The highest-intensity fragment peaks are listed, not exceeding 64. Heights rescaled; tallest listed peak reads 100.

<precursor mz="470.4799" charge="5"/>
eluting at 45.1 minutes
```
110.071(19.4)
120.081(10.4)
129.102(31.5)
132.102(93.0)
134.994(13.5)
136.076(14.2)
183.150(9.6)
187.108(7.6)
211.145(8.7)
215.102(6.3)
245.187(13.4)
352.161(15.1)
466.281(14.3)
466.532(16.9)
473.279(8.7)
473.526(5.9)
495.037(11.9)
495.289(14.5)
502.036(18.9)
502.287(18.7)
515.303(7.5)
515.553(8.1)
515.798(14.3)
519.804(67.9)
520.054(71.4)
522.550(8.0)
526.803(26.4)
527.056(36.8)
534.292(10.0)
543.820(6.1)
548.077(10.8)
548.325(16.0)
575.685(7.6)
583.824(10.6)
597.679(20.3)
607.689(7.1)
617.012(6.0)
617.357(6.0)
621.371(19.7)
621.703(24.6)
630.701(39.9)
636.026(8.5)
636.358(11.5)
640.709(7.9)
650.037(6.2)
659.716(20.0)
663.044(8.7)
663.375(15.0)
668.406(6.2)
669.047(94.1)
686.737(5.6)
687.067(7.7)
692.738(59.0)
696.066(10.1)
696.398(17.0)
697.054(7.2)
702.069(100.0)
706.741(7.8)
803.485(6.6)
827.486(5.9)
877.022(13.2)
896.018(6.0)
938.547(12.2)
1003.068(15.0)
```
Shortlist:
1) VDHFNRIGKVGNQKRVVGVLL, 0.90
Chemical formula: C105H178N34O27
Calculated mass: 2347.3601 Da
Matched intensity: 33%
Backbone bonds with an ion: 9 of 20
Source protein: 26S proteasome non-ATPase regulatory subunit 7 (PSMD7, P51665)
Protein's organism: Homo sapiens
Residues whose order the peaks leave open: V1-D2, F4-K9, G11-V16
Annotation:
ion	m/z
y1	132.102
y2	245.187
b2	215.102
b3	352.161
b9(2+)	534.292
b10(2+)	583.824
b16(3+)	617.012
b17(3+)	650.037
b18(2+)	1003.068
b18(3+)	669.047
b19(3+)	702.069
a2	187.108
imm H	110.071
imm F	120.081

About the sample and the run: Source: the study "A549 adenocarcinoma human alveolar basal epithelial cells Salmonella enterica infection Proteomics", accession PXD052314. Species listed for the study: Escherichia coli and Homo sapiens. Sample conditions: strain: A549; material: cells. Sample preparation did not include digestion with a protease. The peptide ions were fragmented by HCD; the mass spectrometer was Orbitrap Exploris 480.